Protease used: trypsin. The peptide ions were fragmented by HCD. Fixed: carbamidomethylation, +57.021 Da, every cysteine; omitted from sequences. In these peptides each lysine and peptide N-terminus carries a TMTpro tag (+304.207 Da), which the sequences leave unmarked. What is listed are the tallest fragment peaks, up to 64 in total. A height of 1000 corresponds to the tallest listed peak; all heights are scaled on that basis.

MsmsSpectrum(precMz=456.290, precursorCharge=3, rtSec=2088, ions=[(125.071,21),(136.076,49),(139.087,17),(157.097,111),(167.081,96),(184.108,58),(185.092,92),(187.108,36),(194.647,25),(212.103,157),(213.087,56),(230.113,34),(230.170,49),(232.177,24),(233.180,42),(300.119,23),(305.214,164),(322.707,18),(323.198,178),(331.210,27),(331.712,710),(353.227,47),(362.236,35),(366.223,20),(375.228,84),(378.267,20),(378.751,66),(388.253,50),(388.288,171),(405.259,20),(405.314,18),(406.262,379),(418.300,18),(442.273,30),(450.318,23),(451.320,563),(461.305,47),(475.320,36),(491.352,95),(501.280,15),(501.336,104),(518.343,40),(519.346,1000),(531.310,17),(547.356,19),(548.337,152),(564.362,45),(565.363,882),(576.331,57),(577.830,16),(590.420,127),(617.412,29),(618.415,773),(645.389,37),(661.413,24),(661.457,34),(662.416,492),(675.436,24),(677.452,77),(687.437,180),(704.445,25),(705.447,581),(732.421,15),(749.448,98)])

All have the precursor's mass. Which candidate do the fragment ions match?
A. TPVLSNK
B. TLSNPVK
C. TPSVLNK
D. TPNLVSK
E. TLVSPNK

E

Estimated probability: 98%
Labelled peaks: [(157.097, "int. SP-CO"), (167.081, "int. SP-H2O"), (184.108, "int. PN-CO"), (185.092, "int. SP"), (187.108, "int. VS"), (212.103, "int. PN"), (305.214, "intact tag"), (323.198, "y3-NH3++"), (331.712, "y3++"), (366.223, "y4-H2O++"), (375.228, "y4++"), (378.267, "a1"), (406.262, "b1"), (451.320, "y1"), (491.352, "a2"), (501.336, "b2-H2O"), (519.346, "b2"), (547.356, "y2-H2O"), (548.337, "y2-NH3"), (565.363, "y2"), (590.420, "a3"), (618.415, "b3"), (645.389, "y3-NH3"), (662.416, "y3"), (677.452, "a4"), (687.437, "b4-H2O"), (705.447, "b4"), (732.421, "y4-NH3"), (749.448, "y4")]